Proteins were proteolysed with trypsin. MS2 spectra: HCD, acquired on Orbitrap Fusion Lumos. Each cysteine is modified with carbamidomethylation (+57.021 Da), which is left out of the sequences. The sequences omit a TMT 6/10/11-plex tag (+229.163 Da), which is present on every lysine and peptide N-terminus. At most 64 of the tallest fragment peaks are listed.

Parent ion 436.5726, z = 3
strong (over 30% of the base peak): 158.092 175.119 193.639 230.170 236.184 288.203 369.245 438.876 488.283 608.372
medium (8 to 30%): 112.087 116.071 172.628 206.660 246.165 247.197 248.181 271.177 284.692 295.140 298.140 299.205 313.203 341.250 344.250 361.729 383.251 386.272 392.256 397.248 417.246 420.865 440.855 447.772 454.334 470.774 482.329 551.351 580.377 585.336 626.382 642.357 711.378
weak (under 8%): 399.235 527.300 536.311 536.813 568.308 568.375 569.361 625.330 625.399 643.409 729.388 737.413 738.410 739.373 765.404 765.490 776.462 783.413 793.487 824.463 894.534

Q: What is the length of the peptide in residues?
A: Residue count: 9.

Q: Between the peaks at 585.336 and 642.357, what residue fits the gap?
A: Delta = 57.021; match: glycine (G) (residue mass 57.021).

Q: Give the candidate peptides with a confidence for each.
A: RLS[Phospho]GPAELR (99%)

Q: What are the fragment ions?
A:
- y1, 175.119
- y2, 288.203
- b1++, 193.639
- cleaved tag, 230.170
- y4, 488.283
- y1-NH3, 158.092
- b3-H3PO4++, 284.692
- y5, 585.336
- y2-NH3, 271.177
- R-NH3 immonium, 112.087
- internal PAE, 298.140
- b4-H3PO4++, 313.203
- y3, 417.246
- b1, 386.272
- b5-H3PO4++, 361.729
- b2-NH3, 482.329
- y7-H3PO4, 711.378
- y6, 642.357
- b6-H3PO4++, 397.248
- y3-H2O, 399.235
- b4-H3PO4, 625.399
- y8-H3PO4, 824.463
- b3-H3PO4, 568.375
- b6-H3PO4, 793.487
- y6-NH3, 625.330
- y5-NH3, 568.308

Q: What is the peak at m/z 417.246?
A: Assignment for m/z 417.246: y3, i.e. the last 3 residues (ELR), charge 1+.

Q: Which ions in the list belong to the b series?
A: b1.

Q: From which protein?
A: Melanoma inhibitory activity protein 2 (MIA2, Q96PC5), residues 1241 to 1249; number of other genes with the same peptide: 1.

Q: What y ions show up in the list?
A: y1, y2, y3, y4, y5 and y6.